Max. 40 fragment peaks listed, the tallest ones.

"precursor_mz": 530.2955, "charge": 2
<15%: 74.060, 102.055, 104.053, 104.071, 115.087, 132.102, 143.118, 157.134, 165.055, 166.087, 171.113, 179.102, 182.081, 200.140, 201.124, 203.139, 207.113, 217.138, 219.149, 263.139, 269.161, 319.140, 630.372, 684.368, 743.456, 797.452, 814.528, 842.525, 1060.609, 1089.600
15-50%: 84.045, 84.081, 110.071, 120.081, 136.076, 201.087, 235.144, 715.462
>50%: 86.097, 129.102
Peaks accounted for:
132.102  y1 +L
269.161  y2 +H
684.368  y6
797.452  y7 +I
263.139  b2 +YV
235.144  a2
74.060  imm(T)
86.097  imm(L/I)
110.071  imm(H)
136.076  imm(Y)
Likeliest peptide: YVINVTTHL (firm, 98%)
PTMs: none; Elemental formula: C49H78N12O14; Calculated monoisotopic mass: 1058.5760 Da; Error: +0.4 ppm; Share of listed intensity explained: 41%; Backbone bonds with an ion: 4 of 8; From protein: Dual specificity protein phosphatase 10 (DUSP10, Q9Y6W6); Protein positions: 350-358; Species: Homo sapiens

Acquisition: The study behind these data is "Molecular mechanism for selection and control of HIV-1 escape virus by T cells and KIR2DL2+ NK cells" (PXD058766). Organisms in this study: Homo sapiens and Human immunodeficiency virus 1. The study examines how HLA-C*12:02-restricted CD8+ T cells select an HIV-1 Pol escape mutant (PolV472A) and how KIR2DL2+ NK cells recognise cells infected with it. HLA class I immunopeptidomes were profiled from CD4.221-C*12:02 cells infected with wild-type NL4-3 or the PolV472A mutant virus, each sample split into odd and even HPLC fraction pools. The sample: strain: CD4.221-C*12:02; material: B lymphoblastoid cells; treatment: HIV-1 NL4-3 PolV472A infection; genotype: virus Pol V472A mutant; time: 3 days post infection; extract: HLA class I peptides (W6/32 immunoprecipitation); fraction: even fraction pool. The samples were not digested with a protease. Acquisition was done on Q Exactive HF.